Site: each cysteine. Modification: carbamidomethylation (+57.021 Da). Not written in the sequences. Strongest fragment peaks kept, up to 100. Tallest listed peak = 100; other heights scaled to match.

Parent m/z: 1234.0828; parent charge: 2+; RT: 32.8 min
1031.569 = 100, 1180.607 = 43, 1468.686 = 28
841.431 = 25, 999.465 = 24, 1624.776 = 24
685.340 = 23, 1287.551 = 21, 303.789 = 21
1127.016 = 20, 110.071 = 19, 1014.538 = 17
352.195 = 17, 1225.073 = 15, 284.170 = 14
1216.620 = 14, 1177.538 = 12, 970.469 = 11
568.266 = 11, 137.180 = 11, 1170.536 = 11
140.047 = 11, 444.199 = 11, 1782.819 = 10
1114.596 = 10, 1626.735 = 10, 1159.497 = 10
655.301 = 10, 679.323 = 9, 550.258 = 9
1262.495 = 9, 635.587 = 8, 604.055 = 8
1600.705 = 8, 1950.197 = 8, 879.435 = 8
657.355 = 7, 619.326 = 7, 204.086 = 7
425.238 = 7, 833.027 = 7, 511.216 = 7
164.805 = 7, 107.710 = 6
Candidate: ITHSESSTGVCQPLEGVGALCHK
Probability: 99%
Competing matches: none in contention
PTMs: only the fixed ones
Chemical formula: C102H167N31O36S2
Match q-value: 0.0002
Observed mass: 2466.151 Da
Cleavage: one end was not made by the enzyme
Stretches of unproven order: S4-E5, S7-T8, G9-V10, P13-L14, G16-V17, G18-L20, H22-K23
Peak assignments: 1180.607: y11; 1468.686: y13; 841.431: y8; 999.465: b10; 1624.776: y15; 685.340: y6; 1287.551: b12; 1127.016: y21^2; 110.071: imm(H); 352.195: b3; 1225.073: precursor-H2O^2; 284.170: y2; 1177.538: y22^2; 970.469: y9; 568.266: b5; 444.199: y3; 1782.819: b17; 1626.735: b15; 1159.497: b11; 655.301: b6; 550.258: b5-H2O

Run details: The sample analysed here came from Actinia fragacea. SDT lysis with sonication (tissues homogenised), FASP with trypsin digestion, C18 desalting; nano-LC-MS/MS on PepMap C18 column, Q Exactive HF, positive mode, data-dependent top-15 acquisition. Recorded for this sample: extract: SDT buffer protein extract, trypsin digest. The digesting enzyme was trypsin. Spectra were recorded on Q Exactive HF using HCD fragmentation.